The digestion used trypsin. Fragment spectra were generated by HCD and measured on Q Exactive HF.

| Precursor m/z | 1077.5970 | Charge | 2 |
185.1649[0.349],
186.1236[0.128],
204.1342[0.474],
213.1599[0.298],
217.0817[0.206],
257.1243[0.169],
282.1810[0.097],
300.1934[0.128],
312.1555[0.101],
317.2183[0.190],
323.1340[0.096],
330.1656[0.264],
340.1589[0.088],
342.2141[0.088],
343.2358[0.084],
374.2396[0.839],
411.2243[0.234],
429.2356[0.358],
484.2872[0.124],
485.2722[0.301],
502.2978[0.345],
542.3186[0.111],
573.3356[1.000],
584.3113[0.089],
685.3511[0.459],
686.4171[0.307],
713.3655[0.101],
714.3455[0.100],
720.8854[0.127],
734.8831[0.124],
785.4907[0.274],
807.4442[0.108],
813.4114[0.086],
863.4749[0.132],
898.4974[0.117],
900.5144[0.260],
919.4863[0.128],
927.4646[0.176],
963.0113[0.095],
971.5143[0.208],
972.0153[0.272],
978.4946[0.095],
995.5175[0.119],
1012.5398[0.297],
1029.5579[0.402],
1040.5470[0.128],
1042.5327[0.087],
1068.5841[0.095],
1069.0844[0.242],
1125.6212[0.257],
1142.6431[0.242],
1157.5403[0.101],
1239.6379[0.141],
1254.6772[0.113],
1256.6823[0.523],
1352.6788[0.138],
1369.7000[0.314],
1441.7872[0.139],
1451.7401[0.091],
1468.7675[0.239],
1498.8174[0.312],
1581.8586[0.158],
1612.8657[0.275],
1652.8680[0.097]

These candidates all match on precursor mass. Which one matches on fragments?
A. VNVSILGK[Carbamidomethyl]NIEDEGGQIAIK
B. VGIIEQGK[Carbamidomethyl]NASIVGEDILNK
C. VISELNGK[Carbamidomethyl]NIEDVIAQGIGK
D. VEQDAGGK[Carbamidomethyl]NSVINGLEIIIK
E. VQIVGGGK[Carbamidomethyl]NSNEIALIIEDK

C, which is VISELNGK[Carbamidomethyl]NIEDVIAQGIGK.

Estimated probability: 90%
Fragment ions:
185.1649 a2
186.1236 y2-H2O
204.1342 y2
213.1599 b2
217.0817 SE internal
257.1243 AQG internal
282.1810 b3-H2O
300.1934 b3
312.1555 ISE-H2O internal
317.2183 y3
330.1656 ISE internal
374.2396 y4
411.2243 b4-H2O
429.2356 b4
485.2722 y5-NH3
502.2978 y5
542.3186 b5
573.3356 y6
685.3511 b12^2
686.4171 y7
734.8831 b13^2
785.4907 y8
863.4749 y16^2
898.4974 b8
900.5144 y9
919.4863 b17^2
963.0113 y18-NH3^2
971.5143 y18^2
972.0153 y18^2 isotope
995.5175 b9-NH3
1012.5398 b9
1029.5579 y10
1068.5841 precursor-H2O^2
1069.0844 precursor-NH3^2
1125.6212 b10
1142.6431 y11
1254.6772 b11
1256.6823 y12
1352.6788 b12-NH3
1369.7000 b12
1441.7872 y13
1451.7401 b13-NH3
1468.7675 b13
1498.8174 y14
1581.8586 b14
1612.8657 y15
1652.8680 b15